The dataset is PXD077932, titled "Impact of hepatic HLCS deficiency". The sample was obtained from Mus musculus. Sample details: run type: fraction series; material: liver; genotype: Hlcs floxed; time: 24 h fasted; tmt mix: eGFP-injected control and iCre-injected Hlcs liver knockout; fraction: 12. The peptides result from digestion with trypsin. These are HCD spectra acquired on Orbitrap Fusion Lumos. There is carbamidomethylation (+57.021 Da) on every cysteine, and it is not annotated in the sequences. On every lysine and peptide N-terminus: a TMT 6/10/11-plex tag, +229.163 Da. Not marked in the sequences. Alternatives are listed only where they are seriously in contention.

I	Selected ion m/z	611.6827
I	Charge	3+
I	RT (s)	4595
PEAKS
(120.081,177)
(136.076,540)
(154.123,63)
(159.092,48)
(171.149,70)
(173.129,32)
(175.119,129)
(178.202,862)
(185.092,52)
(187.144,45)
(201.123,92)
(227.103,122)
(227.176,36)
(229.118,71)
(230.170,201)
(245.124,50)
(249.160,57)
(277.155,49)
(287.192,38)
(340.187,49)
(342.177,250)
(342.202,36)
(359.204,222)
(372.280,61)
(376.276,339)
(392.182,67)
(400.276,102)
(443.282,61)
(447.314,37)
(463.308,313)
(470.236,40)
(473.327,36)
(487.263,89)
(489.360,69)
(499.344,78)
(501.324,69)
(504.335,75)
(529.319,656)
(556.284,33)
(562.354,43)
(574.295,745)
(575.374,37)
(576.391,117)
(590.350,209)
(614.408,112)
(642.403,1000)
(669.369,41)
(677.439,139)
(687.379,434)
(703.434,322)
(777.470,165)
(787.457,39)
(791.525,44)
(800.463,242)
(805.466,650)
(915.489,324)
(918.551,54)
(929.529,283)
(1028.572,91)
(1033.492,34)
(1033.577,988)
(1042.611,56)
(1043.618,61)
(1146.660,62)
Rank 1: GLELYLDLLSQPSR
Confidence in the match: almost certain, 99%
Mass error: +0.9 ppm; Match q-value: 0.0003; Precursor neutral mass: 1832.026 Da
Peak assignments: imm. Y at 136.076 | internal LS-CO at 173.129 | y(1) at 175.119 | internal PS at 185.092 | internal LS at 201.123 | internal LL at 227.176 | internal LD at 229.118 | tag ion at 230.170 | y(2)-NH3 at 245.124 | internal LY-CO at 249.160 | internal LY at 277.155 | b(1) at 287.192 | y(3)-NH3 at 342.177 | internal LDL at 342.202 | y(3) at 359.204 | a(2) at 372.280 | internal YLD at 392.182 | b(2) at 400.276 | y(4)-NH3 at 470.236 | y(4) at 487.263 | a(3) at 501.324 | b(3) at 529.319 | y(5)-H2O at 556.284 | y(5) at 574.295 | a(4) at 614.408 | b(4) at 642.403 | y(6)-H2O at 669.369 | y(6) at 687.379 | a(5) at 777.470 | b(5)-H2O at 787.457 | y(7) at 800.463 | b(5) at 805.466 | y(8) at 915.489 | b(6) at 918.551 | y(9) at 1028.572 | b(7) at 1033.577 | b(8) at 1146.660